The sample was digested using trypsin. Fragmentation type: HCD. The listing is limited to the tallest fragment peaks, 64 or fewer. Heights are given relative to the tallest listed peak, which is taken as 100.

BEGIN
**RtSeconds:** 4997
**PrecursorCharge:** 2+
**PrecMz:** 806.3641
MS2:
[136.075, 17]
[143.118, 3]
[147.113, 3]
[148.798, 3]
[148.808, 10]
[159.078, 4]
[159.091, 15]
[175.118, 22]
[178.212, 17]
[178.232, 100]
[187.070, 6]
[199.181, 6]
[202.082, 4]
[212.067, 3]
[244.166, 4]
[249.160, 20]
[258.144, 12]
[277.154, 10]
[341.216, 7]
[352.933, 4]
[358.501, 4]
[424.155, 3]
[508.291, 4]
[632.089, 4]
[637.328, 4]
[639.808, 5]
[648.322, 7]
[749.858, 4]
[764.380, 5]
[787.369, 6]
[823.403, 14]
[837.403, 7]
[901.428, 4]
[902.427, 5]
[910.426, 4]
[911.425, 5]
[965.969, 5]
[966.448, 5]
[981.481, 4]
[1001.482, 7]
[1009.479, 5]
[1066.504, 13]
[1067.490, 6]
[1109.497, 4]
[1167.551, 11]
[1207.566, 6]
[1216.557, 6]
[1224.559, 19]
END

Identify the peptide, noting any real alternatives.
NSWGTGWGEEGYIR (prob. 0.99)

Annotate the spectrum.
175.12: y1
1224.56: y11
136.08: immonium Y
159.09: immonium W
823.40: y7
1066.50: y9
1167.55: y10
1009.48: y8
637.33: y5
508.29: y4
202.08: b2

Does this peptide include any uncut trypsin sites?
Zero missed sites.

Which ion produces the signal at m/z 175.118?
m/z 175.118 corresponds to y1, i.e. the last residue (R), charge 1+.

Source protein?
Uncharacterized protein (At1g06260, A0A654E8A8), residues 307 to 320; number of other genes with the same peptide: 2.

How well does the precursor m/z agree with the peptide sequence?
Theory gives m/z 806.3630; the error is then +1.4 ppm.